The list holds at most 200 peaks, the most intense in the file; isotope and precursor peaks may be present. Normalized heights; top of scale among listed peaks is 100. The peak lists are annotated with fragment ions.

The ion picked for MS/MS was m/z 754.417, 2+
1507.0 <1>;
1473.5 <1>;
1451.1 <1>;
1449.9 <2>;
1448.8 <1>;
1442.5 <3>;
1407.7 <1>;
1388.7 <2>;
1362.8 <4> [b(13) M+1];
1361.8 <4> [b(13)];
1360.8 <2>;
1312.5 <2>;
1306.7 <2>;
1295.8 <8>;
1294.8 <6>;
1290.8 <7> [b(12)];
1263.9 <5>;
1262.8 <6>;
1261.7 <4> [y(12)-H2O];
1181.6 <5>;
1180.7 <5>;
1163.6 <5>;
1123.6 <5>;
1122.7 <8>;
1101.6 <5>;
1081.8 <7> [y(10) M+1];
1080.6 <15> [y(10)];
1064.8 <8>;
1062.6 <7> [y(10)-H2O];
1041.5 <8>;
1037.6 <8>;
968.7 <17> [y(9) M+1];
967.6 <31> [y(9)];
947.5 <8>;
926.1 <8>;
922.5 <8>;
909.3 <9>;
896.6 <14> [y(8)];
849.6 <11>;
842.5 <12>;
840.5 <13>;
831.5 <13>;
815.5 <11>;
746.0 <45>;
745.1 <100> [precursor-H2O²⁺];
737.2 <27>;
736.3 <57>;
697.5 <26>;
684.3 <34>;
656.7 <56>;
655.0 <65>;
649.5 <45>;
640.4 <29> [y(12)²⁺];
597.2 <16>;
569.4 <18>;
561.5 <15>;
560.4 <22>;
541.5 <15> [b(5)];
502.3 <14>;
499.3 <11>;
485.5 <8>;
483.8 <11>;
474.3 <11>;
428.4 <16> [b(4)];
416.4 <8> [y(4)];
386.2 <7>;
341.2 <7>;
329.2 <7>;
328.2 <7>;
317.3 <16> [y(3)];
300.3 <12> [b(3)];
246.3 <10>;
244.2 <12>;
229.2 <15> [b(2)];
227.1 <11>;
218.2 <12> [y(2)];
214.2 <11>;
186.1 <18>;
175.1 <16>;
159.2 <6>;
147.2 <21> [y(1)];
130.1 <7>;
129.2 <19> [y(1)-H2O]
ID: IDAQLAQSQHVVAK
Posterior probability: 99%
Other contenders: none in contention
Modified residues: none
Formula: C65H110N20O21
Monoisotopic mass: 1506.8154 Da
Cleavages seen: 9 of 13
Order not fixed by the main ion series: I1-D2, Q7-H10

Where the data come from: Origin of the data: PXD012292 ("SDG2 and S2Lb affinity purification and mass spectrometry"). Origin (species): Arabidopsis thaliana. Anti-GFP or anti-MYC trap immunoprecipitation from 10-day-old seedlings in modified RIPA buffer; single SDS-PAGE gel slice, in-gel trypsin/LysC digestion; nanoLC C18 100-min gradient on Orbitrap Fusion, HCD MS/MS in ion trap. Sample details: material: seedlings; time: 10 days old. Protease used: trypsin. MS/MS acquired on Orbitrap Fusion. MS2 resolution: low (0.5 m/z tolerance).